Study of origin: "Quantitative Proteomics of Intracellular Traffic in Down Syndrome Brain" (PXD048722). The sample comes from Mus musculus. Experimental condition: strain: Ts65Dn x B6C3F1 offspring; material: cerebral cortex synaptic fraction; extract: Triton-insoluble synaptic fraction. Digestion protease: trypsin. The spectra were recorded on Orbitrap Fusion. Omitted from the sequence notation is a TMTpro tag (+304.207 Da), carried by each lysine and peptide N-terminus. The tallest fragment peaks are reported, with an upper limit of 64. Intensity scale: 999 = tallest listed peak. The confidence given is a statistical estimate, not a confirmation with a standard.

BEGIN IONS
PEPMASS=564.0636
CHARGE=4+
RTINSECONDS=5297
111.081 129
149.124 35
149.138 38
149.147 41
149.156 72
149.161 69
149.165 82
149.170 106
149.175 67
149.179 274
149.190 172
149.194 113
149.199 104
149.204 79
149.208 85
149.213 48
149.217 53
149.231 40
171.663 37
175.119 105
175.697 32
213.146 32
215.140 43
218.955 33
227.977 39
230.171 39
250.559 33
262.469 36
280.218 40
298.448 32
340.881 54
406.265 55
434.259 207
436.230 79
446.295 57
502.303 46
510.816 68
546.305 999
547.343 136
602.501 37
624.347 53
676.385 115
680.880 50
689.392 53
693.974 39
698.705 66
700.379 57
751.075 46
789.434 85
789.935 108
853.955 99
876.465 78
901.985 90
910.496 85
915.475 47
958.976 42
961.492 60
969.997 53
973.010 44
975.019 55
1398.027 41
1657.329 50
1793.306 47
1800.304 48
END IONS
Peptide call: ELEAELEDERKQR [very high]
Modified residues: only the fixed ones
Chemical formula: C83[13C]14H163N23[15N]4O33
Calculated monoisotopic mass: 2252.2258 Da
Precursor error: -0.2 ppm
Explained intensity: 28%
Bond coverage: 7 of 12
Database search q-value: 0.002
Source protein: Myosin-10 (Myh10, Q61879)
Location: 1600-1612
Stretches of unproven order: A4-E5, L6-D8, R10-Q12
Fragment annotation: [(175.119, "y1+"), (446.295, "y4++"), (510.816, "y5++"), (340.881, "y5+++"), (689.392, "y8++"), (789.434, "y10++"), (853.955, "y11++"), (910.496, "y12++"), (434.259, "b1+"), (547.343, "b2+"), (676.385, "b3+"), (876.465, "b5+"), (502.303, "y5-NH3++"), (680.880, "y8-NH3++"), (901.985, "y12-NH3++"), (406.265, "a1+"), (789.935, "y10++ 13C")]